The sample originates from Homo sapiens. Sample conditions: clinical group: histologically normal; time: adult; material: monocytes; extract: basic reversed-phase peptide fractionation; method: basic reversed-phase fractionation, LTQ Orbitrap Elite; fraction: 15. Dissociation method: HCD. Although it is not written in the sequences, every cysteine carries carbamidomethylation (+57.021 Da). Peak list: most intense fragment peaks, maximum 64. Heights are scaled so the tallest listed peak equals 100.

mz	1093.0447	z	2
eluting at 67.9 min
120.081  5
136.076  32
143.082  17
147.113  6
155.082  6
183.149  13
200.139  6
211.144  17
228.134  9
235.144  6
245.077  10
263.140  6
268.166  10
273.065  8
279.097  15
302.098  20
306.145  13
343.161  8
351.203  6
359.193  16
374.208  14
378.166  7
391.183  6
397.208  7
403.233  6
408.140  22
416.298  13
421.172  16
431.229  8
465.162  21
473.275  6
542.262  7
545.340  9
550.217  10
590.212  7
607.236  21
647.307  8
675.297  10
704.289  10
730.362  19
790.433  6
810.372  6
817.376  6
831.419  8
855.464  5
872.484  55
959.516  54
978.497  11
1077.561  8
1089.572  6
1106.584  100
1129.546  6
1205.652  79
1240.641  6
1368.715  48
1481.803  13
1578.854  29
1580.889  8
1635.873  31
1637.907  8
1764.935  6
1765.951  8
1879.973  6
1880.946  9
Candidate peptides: {"(+43.01)-VYDEGPLYVFSPTEELRK": 0.99}
Elemental formula: C100H149N23O32
Error: +0.4 ppm
Order taken from the database: P12-E14, L16-R17
What each peak is: 120.081 -> immonium F, 136.076 -> immonium Y, 143.082 -> b1, 147.113 -> y1, 155.082 -> int(GP), 183.149 -> int(PL-CO), 211.144 -> int(PL), 235.144 -> int(YV-CO), 245.077 -> int(DE), 263.140 -> int(YV), 268.166 -> int(GPL), 279.097 -> int(YD), 302.098 -> int(DEG), 306.145 -> b2, 374.208 -> int(PLY), 397.208 -> int(EGPL), 408.140 -> int(YDE), 416.298 -> y3, 421.172 -> b3, 431.229 -> int(GPLY), 465.162 -> int(YDEG), 473.275 -> int(PLYV), 545.340 -> y4, 550.217 -> b4, 607.236 -> b5, 704.289 -> b6, 817.376 -> b7, 855.464 -> y7-NH3, 872.484 -> y7, 959.516 -> y8, 1106.584 -> y9, 1205.652 -> y10, 1368.715 -> y11, 1481.803 -> y12, 1578.854 -> y13, 1635.873 -> y14